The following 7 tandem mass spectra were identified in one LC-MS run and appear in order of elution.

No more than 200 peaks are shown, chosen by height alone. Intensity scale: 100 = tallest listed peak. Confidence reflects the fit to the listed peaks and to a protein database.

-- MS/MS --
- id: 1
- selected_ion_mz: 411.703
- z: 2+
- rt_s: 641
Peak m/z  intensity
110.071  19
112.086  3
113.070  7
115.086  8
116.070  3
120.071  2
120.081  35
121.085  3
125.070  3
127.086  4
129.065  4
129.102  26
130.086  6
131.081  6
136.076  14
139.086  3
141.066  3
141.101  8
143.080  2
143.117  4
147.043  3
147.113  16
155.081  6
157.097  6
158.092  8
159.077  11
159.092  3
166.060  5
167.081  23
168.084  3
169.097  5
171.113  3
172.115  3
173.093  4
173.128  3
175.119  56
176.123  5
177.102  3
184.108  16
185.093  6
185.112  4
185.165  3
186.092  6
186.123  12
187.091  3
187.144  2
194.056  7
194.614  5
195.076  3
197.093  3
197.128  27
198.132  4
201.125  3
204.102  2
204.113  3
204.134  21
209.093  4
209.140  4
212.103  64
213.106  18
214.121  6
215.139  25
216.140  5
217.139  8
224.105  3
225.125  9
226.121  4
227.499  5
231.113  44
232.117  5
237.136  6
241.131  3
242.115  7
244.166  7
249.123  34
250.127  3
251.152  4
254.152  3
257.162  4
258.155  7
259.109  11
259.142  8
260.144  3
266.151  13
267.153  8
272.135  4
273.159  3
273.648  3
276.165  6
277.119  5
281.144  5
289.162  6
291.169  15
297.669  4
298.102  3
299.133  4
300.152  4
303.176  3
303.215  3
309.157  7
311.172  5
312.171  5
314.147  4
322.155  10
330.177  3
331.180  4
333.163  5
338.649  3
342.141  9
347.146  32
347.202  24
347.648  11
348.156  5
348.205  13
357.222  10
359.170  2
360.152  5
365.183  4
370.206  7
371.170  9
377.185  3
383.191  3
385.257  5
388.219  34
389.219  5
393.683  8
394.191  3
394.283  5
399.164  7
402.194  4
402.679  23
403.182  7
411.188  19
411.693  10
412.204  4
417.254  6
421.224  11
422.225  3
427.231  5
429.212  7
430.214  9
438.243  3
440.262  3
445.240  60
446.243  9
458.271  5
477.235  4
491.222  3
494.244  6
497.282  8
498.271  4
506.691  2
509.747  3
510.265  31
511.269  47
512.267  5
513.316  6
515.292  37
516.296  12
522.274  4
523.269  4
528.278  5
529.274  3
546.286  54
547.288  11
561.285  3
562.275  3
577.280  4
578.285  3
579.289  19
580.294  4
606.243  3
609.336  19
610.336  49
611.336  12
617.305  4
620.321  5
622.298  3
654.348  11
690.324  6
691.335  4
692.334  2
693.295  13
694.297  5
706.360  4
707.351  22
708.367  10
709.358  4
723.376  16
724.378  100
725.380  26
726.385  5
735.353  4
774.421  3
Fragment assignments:
  147.11 y1
  204.13 y2
  291.17 y3
  388.22 y4
  194.61 y4^2
  445.24 y5
  546.29 y6
  273.65 y6^2
  277.12 b2
  129.10 y1-H2O
  130.09 y1-NH3
  186.12 y2-H2O
  273.16 y3-H2O
  370.21 y4-H2O
  427.23 y5-H2O
  214.12 y5-H2O^2
  528.28 y6-H2O
  259.11 b2-H2O
  360.15 b3-H2O
  249.12 a2
  224.11 internal-GPS-H2O
  242.12 internal-GPS
  299.13 internal-GPSG
  120.08 imm. F
  121.09 imm. F 13C
  250.13 a2 13C
  389.22 y4 13C
  446.24 y5 13C
  547.29 y6 13C
Match: EFTGPSGK
Conf.: 99%
Explained intensity: 22%

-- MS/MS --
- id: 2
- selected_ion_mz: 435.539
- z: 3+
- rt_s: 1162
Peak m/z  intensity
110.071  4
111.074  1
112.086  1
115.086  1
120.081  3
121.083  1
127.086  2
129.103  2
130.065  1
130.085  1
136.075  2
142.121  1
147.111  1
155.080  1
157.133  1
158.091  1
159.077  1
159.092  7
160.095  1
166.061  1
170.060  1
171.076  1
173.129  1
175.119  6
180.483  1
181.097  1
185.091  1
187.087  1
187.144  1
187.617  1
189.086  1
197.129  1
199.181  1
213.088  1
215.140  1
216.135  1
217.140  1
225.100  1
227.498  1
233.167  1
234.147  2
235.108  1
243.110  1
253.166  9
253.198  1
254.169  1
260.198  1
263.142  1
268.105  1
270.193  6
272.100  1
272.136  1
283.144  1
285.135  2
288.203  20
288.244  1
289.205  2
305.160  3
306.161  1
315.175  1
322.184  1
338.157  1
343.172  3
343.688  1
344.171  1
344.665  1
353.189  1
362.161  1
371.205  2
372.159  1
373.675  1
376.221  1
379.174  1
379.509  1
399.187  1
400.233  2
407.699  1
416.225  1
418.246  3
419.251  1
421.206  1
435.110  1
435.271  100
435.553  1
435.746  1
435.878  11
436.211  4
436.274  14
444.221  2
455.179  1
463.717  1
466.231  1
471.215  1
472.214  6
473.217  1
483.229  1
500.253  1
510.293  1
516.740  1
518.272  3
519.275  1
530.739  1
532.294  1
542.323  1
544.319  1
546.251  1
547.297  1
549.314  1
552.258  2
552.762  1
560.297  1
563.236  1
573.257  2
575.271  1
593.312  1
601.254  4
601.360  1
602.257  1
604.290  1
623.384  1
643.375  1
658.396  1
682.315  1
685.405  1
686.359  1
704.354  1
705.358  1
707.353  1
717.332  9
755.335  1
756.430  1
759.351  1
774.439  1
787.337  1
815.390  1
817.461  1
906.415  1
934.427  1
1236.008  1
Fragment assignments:
  147.11 y1
  234.15 y2
  371.21 y3
  518.27 y4
  704.35 y5
  272.14 b2
  343.17 b3
  472.21 b4
  601.25 b5
  787.34 b6
  129.10 y1-H2O
  130.09 y1-NH3
  216.14 y2-H2O
  353.19 y3-H2O
  500.25 y4-H2O
  344.17 y5-NH3^2
  815.39 y6-H2O
  315.18 a3
  444.22 a4
  471.22 internal-WFH
  110.07 imm. H
  112.09 imm. R-NH3
  120.08 imm. F
  159.09 imm. W
  111.07 imm. H 13C
  121.08 imm. F 13C
  160.10 imm. W 13C
  473.22 b4 13C
  519.28 y4 13C
  602.26 b5 13C
  705.36 y5 13C
Match: RDAEEWFHSK
Conf.: 99%
Explained intensity: 17%

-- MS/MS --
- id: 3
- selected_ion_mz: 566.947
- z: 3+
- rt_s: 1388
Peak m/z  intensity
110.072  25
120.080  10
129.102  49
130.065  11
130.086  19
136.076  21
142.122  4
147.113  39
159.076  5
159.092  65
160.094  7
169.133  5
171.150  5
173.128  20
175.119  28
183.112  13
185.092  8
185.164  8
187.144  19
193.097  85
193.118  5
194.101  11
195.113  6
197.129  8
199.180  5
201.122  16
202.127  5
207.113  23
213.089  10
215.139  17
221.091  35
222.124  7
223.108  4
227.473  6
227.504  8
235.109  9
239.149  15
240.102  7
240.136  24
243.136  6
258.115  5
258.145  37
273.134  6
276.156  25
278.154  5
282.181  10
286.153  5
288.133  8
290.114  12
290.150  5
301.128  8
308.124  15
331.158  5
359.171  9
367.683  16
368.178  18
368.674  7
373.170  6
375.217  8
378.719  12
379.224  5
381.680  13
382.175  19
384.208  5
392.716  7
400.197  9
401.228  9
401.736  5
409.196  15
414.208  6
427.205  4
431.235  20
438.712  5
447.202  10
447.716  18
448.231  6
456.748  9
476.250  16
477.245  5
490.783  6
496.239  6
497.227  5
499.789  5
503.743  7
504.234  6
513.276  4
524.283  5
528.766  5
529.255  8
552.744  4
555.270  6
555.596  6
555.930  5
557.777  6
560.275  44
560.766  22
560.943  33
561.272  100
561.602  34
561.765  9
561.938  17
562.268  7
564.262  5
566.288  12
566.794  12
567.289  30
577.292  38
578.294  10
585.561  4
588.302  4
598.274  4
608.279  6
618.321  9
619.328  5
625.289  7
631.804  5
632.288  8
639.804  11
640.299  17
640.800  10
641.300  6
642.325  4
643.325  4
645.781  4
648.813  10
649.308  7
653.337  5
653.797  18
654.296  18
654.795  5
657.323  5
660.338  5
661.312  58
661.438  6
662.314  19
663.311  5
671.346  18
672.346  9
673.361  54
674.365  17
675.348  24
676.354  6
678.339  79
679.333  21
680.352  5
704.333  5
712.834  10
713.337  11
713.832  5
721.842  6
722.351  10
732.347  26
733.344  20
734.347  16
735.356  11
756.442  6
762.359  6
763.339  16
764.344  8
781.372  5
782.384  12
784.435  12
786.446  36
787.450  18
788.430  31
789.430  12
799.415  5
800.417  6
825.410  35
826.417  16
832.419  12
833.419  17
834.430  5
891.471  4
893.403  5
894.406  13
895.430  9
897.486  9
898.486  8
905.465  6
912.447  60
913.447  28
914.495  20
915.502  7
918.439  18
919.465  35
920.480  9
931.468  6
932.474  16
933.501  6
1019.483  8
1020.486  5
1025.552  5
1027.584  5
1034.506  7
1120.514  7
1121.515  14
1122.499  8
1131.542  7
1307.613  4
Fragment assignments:
  147.11 y1
  276.16 y2
  375.22 y3
  675.35 y5
  788.43 y6
  919.47 y7
  528.77 y8^2
  657.32 y10^2
  721.84 y11^2
  129.10 y1-H2O
  130.09 y1-NH3
  258.15 y2-H2O
  648.81 y10-NH3^2
  712.83 y11-H2O^2
  713.34 y11-NH3^2
  239.15 b2-H2O
  240.14 b2-NH3
  120.08 b2-H2O^2
  185.09 b3-NH3^2
  625.29 b5-H2O
  762.36 b6-H2O
  763.34 b6-NH3
  381.68 b6-H2O^2
  382.18 b6-NH3^2
  893.40 b7-H2O
  447.20 b7-H2O^2
  503.74 b8-H2O^2
  504.23 b8-NH3^2
  1120.51 b9-H2O
  1121.52 b9-NH3
  560.77 b9-H2O^2
  653.80 b10-H2O^2
  560.94 precursor-H2O^3
  561.27 precursor-NH3^3
  400.20 internal-NWV
  110.07 imm. H
  159.09 imm. W
  160.09 imm. W 13C
  561.60 precursor-NH3^3 13C
  561.94 precursor-NH3^3 13C2
  562.27 precursor-NH3^3 13C3
  654.30 b10-H2O^2 13C
  654.80 b10-H2O^2 13C2
  676.35 y5 13C
  764.34 b6-NH3 13C
  789.43 y6 13C
Match: QKEQEHMINWVEK
Conf.: 99%
Explained intensity: 32%
Further peaks fit a co-eluting peptide: RKQEELQLLEQQR (3+, m/z 566.65): y1 175.12, y3 431.24, y4 560.28, b5 671.35, y5 673.36, b6 784.44, y6 786.45, y8 1027.58

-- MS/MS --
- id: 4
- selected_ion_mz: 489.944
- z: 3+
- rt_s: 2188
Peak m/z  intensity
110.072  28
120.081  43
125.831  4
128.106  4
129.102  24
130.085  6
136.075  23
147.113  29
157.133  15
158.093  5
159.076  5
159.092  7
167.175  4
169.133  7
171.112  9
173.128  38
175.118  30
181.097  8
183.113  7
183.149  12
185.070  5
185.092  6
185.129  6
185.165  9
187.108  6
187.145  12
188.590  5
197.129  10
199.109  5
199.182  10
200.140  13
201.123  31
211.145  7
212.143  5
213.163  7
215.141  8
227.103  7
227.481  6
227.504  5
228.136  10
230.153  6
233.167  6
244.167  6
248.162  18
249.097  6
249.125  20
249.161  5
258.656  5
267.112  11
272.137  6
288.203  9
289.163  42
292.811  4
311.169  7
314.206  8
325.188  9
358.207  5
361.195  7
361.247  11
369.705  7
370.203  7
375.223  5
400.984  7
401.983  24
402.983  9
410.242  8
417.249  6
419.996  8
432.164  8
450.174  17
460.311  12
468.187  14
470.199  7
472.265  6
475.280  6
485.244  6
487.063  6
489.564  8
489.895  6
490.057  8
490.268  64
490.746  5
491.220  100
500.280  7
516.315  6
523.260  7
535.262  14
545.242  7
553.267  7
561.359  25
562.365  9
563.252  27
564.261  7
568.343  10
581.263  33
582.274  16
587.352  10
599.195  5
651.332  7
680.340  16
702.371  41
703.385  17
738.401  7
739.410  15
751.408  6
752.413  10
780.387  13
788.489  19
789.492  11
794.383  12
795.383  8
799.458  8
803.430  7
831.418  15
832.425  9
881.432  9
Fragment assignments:
  147.11 y1
  248.16 y2
  361.25 y3
  460.31 y4
  561.36 y5
  788.49 y7
  267.11 b2
  468.19 b5
  581.26 b6
  680.34 b7
  794.38 b8
  129.10 y1-H2O
  130.09 y1-NH3
  230.15 y2-H2O
  249.10 b2-H2O
  450.17 b5-H2O
  563.25 b6-H2O
  314.21 internal-ITV
  110.07 imm. H
  562.37 y5 13C
  789.49 y7 13C
  795.38 b8 13C
Match: EHGGSIVNITVLTK
Conf.: 99%
Explained intensity: 24%

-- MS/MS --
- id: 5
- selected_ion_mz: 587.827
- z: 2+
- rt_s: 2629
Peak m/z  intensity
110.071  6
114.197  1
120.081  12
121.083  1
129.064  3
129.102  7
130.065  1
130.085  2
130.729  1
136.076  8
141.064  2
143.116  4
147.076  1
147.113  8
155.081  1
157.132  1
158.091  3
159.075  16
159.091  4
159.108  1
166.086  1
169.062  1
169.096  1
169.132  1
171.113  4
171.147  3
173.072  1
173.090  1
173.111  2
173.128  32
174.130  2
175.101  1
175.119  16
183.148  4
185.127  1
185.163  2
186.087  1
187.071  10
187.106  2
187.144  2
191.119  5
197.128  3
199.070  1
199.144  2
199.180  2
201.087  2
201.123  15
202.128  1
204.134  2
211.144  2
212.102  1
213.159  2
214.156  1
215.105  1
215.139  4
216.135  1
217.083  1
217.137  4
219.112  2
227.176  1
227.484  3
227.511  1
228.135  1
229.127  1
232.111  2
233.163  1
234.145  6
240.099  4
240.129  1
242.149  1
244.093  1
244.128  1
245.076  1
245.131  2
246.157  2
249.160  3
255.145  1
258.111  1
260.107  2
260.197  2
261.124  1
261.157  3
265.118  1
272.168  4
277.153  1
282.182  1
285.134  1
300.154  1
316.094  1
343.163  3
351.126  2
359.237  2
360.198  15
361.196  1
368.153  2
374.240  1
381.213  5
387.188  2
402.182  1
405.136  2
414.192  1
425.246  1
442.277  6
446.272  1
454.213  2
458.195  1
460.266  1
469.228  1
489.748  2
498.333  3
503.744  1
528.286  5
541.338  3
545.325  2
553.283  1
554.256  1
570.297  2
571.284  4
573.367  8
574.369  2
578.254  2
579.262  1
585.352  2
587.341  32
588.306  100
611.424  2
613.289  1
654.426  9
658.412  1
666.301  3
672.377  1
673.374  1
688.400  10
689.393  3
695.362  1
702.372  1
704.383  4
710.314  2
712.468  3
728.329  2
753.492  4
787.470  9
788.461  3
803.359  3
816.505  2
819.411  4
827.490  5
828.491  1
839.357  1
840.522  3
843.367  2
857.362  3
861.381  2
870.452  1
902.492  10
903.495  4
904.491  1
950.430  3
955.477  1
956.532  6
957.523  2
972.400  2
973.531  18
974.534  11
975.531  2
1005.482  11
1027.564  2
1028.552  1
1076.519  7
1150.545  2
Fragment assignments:
  175.12 y1
  246.16 y2
  359.24 y3
  573.37 y5
  688.40 y6
  787.47 y7
  902.49 y8
  973.53 y9
  201.12 b2
  387.19 b4
  158.09 y1-NH3
  229.13 y2-NH3
  173.13 a2
  300.15 internal-LAD
  174.13 a2 13C
  202.13 b2 13C
  574.37 y5 13C
  903.50 y8 13C
  904.49 y8 13C2
  974.53 y9 13C
  975.53 y9 13C2
Match: SLADVDTILAR with an M+1 precursor
Conf.: 85%
Explained intensity: 23%

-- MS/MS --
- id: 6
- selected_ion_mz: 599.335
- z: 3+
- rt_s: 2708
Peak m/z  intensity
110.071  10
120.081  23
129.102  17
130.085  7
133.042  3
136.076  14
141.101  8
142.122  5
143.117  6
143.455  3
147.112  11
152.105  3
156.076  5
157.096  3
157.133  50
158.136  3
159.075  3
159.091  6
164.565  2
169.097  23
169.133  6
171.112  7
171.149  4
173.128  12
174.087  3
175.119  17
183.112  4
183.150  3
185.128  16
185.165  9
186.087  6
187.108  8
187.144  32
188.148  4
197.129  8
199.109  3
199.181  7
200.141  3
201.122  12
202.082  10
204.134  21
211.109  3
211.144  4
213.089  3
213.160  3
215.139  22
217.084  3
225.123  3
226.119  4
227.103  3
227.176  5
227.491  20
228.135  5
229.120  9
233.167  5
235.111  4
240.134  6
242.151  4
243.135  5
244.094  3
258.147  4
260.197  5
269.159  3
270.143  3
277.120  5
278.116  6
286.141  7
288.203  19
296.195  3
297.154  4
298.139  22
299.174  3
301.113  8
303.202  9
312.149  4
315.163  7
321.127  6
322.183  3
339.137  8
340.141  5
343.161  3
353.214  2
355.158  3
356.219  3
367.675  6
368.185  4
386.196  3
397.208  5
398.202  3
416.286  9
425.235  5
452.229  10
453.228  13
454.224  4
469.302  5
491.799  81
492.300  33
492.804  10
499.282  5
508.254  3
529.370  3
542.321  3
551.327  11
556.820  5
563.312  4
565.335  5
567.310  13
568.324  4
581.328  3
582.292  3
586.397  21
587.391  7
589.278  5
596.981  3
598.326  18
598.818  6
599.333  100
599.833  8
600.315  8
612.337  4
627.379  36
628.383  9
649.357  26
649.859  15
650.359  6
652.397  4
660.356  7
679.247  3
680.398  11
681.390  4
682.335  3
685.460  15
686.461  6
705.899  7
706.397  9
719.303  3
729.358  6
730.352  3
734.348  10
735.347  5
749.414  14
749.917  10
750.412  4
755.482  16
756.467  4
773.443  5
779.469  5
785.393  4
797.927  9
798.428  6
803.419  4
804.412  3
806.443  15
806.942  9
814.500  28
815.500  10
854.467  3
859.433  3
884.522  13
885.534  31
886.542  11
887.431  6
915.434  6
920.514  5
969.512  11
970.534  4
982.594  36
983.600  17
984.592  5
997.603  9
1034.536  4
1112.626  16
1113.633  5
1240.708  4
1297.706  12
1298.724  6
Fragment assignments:
  175.12 y1
  288.20 y2
  627.38 y5
  755.48 y6
  884.52 y7
  997.60 y8
  1112.63 y9
  556.82 y9^2
  1297.71 y11
  649.36 y11^2
  705.90 y12^2
  749.41 y13^2
  806.44 y14^2
  185.13 b2
  299.17 b3
  386.20 b4
  499.28 b5
  612.34 y10-NH3^2
  797.93 y14-NH3^2
  854.47 y15-NH3^2
  157.13 a2
  599.33 precursor^3
  297.15 internal-LNS-H2O
  301.11 internal-GQD
  315.16 internal-LNS
  356.22 internal-LEL
  158.14 a2 13C
  628.38 y5 13C
  649.86 y11^2 13C
  650.36 y11^2 13C2
  706.40 y12^2 13C
  749.92 y13^2 13C
  750.41 y13^2 13C2
  798.43 y14-NH3^2 13C
  806.94 y14^2 13C
  1113.63 y9 13C
Match: ALNSLGQDLEKPLELR
Conf.: 99%
Explained intensity: 30%

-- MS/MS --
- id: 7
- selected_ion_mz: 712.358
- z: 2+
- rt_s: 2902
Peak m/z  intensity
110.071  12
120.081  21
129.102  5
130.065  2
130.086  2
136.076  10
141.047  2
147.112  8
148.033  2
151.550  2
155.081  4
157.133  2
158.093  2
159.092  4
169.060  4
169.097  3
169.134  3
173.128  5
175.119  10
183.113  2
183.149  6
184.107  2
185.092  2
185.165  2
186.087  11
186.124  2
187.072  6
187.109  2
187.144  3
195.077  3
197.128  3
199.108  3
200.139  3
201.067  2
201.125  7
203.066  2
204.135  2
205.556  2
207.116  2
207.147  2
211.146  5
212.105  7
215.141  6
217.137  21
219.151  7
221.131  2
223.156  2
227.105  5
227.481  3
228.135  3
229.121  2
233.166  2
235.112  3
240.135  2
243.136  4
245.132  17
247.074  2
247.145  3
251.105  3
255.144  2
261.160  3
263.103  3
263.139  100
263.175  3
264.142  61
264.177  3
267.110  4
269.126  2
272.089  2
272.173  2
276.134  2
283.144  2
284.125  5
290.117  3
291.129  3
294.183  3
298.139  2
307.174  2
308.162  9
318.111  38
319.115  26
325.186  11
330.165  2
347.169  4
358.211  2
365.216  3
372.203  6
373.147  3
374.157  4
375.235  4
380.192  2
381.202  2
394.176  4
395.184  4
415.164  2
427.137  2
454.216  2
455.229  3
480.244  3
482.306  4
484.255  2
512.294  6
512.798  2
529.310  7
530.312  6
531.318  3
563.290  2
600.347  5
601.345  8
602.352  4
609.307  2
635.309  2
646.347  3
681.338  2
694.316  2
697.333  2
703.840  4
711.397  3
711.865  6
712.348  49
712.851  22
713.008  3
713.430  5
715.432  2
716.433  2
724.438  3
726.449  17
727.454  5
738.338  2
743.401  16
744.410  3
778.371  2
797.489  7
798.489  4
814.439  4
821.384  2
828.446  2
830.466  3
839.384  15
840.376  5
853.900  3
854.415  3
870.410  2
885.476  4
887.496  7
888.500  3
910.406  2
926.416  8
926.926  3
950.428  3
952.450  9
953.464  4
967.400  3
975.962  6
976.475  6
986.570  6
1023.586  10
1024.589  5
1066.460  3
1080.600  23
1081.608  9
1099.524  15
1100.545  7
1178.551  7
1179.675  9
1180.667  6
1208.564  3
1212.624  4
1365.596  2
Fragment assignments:
  147.11 y1
  294.18 y2
  365.22 y3
  480.24 y4
  738.34 y6
  839.38 y7
  952.45 y8
  1099.52 y9
  1212.62 y10
  212.11 b2
  325.19 b3
  129.10 y1-H2O
  130.09 y1-NH3
  195.08 b2-NH3
  307.17 b3-H2O
  308.16 b3-NH3
  455.23 b4-NH3
  184.11 a2
  703.84 precursor-NH3^2
  120.08 imm. F
Match: NPLFITEEDAFK
Conf.: 99%
Explained intensity: 13%

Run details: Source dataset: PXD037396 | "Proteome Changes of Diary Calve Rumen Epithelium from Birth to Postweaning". Taxon: Bos taurus. Peptides were generated by digestion with trypsin. Note that the data were acquired on Q Exactive HF with HCD fragmentation.